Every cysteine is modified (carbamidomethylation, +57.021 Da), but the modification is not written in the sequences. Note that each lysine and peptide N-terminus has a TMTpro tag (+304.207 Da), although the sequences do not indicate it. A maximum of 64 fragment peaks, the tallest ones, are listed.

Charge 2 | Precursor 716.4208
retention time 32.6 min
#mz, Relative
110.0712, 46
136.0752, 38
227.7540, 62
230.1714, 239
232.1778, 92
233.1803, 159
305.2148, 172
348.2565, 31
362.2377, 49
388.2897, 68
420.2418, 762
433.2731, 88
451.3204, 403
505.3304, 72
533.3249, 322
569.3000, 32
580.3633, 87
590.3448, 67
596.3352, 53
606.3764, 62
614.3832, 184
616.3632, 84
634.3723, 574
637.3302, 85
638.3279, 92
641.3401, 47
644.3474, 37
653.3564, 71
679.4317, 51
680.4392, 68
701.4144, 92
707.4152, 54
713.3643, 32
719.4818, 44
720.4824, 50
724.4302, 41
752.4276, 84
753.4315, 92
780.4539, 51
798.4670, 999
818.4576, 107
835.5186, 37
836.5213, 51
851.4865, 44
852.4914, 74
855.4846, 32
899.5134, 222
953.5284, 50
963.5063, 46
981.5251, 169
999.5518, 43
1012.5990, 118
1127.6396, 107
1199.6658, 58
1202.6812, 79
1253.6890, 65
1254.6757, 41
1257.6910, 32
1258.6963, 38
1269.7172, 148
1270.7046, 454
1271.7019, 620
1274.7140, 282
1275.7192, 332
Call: DITPSYK
Chance of being right: 0.99
PTMs: only the fixed ones | Chemical formula: C53[13C]14H108N10[15N]4O19 | Calculated mass: 1430.8266 Da | Precursor error: +0.3 ppm | Explained intensity: 51% | Bond coverage: 6 of 6 | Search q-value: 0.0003 | Protein's organism: Homo sapiens | Stretches of unproven order: none
Marked peaks: Imm-Y = 136.0752, cleaved tag = 305.2148, b1 = 420.2418, y1 = 451.3204, a2 = 505.3304, b2 = 533.3249, a3 = 606.3764, y2 = 614.3832, b3-H2O = 616.3632, b3 = 634.3723, y3 = 701.4144, parent-H2O++ = 707.4152, y4-H2O = 780.4539, y4 = 798.4670, b5 = 818.4576, y5 = 899.5134, a6 = 953.5284, b6-H2O = 963.5063, b6 = 981.5251, y6 = 1012.5990

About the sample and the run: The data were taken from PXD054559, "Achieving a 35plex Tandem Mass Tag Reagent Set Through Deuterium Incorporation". Organism(s): Homo sapiens. The sample: material: cells. The enzyme used for digestion was trypsin. Method used for fragmentation: HCD.